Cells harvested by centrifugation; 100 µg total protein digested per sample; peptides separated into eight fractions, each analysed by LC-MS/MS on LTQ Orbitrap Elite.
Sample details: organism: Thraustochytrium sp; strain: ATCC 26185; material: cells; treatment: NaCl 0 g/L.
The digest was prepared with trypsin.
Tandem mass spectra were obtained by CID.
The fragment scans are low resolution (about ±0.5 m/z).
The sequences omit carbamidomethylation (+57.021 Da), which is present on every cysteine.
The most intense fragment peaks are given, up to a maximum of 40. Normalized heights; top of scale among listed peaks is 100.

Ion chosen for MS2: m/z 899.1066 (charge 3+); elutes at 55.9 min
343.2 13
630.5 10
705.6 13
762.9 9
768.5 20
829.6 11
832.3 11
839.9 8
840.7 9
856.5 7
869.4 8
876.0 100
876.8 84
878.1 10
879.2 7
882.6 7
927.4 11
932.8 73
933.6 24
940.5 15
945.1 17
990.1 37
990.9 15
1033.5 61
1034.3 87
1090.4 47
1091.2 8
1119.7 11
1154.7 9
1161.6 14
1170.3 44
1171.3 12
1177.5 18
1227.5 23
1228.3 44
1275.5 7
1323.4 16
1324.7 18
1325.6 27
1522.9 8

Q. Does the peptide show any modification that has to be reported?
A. No modification to report.

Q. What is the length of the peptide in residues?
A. It contains 24 residues.

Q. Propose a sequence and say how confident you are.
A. AGIDCLSDLPEDRVDVTAYFDPVK - confident

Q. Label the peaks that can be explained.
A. y3 at 343.2, b6 at 630.5, y12^2+ at 705.6, y6 at 768.5, b8 at 832.3, y22^3+ at 856.5, y15^2+ at 876.0, b9-18 at 927.4, y16^2+ at 932.8, y8 at 940.5, y17^2+ at 990.1, y18^2+ at 1033.5, y19^2+ at 1090.4, b20^2+ at 1119.7, y10 at 1154.7, y20^2+ at 1170.3, b21^2+ at 1177.5, y21^2+ at 1227.5

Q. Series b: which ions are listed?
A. b6, b8, b20 and b21.

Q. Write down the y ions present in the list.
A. y3, y6, y8, y10, y12, y15, y16, y17, y18, y19, y20, y21 and y22.

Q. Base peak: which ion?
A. It is y15^2+ at m/z 876.0: the last 15 residues (PEDRVDVTAYFDPVK), charge 2+.